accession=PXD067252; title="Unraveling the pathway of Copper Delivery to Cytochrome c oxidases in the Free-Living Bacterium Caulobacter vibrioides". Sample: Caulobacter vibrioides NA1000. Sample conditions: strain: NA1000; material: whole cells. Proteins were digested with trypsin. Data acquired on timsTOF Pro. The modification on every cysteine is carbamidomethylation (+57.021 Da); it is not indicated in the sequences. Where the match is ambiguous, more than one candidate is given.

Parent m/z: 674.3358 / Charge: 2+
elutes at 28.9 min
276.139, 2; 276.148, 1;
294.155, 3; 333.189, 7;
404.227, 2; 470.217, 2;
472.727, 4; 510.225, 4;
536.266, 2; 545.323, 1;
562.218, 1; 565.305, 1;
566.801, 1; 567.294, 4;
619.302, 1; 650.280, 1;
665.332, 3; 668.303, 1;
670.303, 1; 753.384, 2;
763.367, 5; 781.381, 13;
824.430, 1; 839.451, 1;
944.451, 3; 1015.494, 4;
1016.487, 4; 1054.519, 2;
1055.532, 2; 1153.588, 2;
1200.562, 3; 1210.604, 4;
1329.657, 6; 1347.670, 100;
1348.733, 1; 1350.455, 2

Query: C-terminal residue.
That is lysine (K).

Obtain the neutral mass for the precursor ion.
1346.657 Da, the result of (m/z minus 1.00728) times 2.

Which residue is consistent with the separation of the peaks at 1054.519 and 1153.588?
The peaks are 99.069 apart, matching valine (V) with residue mass 99.068.

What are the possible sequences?
HGVSEGTIYAWK, probability 99%

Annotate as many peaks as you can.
[(276.148, "b3-H2O"), (294.155, "b3"), (333.189, "y2"), (404.227, "y3"), (472.727, "b9^2+"), (510.225, "b5"), (567.294, "y4"), (650.280, "b7-H2O"), (665.332, "parent-H2O^2+"), (668.303, "b7"), (753.384, "a8"), (763.367, "b8-H2O"), (781.381, "b8"), (944.451, "b9"), (1015.494, "b10"), (1054.519, "y9"), (1055.532, "y9 iso1"), (1153.588, "y10"), (1210.604, "y11"), (1347.670, "parent")]

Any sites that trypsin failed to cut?
None were missed.

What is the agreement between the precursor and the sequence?
The error is -3.6 ppm relative to the theoretical m/z of 674.3382.

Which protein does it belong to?
Transposase (CCNA_00548, A0A0H3CAT5), residues 31 to 42.